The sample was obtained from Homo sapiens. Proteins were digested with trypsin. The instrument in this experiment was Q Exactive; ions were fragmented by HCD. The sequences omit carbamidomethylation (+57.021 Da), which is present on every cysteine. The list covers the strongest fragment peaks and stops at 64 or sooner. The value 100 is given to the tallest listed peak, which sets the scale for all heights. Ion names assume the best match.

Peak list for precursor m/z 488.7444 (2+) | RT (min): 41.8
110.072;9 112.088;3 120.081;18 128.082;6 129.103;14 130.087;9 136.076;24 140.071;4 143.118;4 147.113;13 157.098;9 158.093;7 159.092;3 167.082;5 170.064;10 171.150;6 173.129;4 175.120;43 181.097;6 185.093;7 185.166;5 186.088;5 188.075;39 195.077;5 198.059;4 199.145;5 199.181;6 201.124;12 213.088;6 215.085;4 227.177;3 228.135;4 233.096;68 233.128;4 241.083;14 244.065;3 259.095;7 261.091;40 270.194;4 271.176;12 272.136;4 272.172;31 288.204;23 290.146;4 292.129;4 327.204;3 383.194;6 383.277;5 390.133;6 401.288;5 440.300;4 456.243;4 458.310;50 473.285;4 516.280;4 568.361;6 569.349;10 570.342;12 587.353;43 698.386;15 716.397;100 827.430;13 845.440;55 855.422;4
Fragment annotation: 175.120 y_1+ | 288.204 y_2+ | 401.288 y_3+ | 458.310 y_4+ | 587.353 y_5+ | 716.397 y_6+ | 845.440 y_7+ | 261.091 b_2+ | 390.133 b_3+ | 158.093 y_1-NH3+ | 270.194 y_2-H2O+ | 271.176 y_2-NH3+ | 383.277 y_3-H2O+ | 440.300 y_4-H2O+ | 698.386 y_6-H2O+ | 827.430 y_7-H2O+ | 233.096 a_2+ | 199.181 int. IL-CO | 227.177 int. IL | 241.083 int. EE-H2O | 259.095 int. EE | 112.088 imm R-NH3
Best match: MEEEGILR, probability 99%
Modified residues: none
Formula: C40H69N11O15S
Precursor error: +4.8 ppm
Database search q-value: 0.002
Organism: Homo sapiens
Precursor neutral mass: 975.474 Da
Residues the ladder does not order: none